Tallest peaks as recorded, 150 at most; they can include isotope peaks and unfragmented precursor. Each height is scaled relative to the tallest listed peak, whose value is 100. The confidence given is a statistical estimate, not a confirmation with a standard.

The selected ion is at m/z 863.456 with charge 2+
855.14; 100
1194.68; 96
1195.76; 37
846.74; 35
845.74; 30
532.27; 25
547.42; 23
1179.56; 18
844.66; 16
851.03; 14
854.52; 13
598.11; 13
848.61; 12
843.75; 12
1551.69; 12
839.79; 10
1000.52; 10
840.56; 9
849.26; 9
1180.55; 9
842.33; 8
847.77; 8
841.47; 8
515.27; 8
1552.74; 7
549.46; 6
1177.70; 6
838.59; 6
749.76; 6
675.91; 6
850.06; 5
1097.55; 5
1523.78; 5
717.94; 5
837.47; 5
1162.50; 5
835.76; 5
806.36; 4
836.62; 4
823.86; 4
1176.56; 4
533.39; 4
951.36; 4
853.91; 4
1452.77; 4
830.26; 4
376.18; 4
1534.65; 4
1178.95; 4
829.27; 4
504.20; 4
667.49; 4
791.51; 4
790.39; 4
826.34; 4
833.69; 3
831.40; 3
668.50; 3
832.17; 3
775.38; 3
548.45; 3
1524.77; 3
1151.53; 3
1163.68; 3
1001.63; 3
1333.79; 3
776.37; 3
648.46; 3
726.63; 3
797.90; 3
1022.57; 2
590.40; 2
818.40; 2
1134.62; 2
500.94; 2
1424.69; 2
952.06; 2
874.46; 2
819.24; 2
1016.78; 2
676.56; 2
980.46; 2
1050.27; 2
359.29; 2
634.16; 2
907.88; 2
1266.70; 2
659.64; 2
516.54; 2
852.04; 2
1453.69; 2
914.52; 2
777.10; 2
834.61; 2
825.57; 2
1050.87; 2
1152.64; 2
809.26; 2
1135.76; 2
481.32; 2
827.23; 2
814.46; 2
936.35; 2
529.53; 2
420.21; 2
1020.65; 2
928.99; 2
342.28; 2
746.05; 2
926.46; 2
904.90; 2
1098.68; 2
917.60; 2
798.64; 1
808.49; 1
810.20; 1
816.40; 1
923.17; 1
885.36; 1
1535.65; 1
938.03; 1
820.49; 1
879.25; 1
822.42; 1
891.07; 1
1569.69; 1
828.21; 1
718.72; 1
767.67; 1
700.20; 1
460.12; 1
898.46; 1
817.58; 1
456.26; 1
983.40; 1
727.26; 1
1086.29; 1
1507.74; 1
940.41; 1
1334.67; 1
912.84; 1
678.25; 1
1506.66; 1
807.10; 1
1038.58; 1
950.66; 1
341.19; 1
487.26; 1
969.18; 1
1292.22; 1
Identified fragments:
547.42: y5
775.38: y7 +VE
1000.52: y9 +PQ
1097.55: y10 +P
1194.68: y11 +P
598.11: y11(2+)
675.91: y12(2+) +R
376.18: b3 +NNF
532.27: b4 +R
1179.56: b10
1452.77: b13 +SSV
1551.69: b14 +V
1176.56: y11-H2O
1177.70: y11-NH3
1333.79: y12-NH3
515.27: b4-NH3
1162.50: b10-NH3
504.20: a4
1022.57: a9
1424.69: a13
1523.78: a14
854.52: parent-H2O(2+)
533.39: b4 M+1
548.45: y5 M+1
1001.63: y9 M+1
1098.68: y10 M+1
1163.68: b10-NH3 M+1
1180.55: b10 M+1
1195.76: y11 M+1
1334.67: y12-NH3 M+1
1453.69: b13 M+1
1552.74: b14 M+1
Sequence: NNFRPPPQVESSVVR, probability 99%
Matched intensity: 40% | Cleavages seen: 8 of 14 | Source protein: Dimethyladenosine transferase (DIM1, P41819) | Position in protein: 194-208 | Measured neutral mass: 1724.897 Da

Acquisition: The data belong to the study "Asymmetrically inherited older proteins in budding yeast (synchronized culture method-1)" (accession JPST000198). The sample was prepared from Saccharomyces cerevisiae. Sample details: material: daughter cells; treatment: alpha-factor synchronization; time: one cell cycle after G1 release; fraction: fraction 20. Digest: trypsin. Data acquired on LTQ Orbitrap. Fragment masses are of low resolution, good to about 0.5 m/z.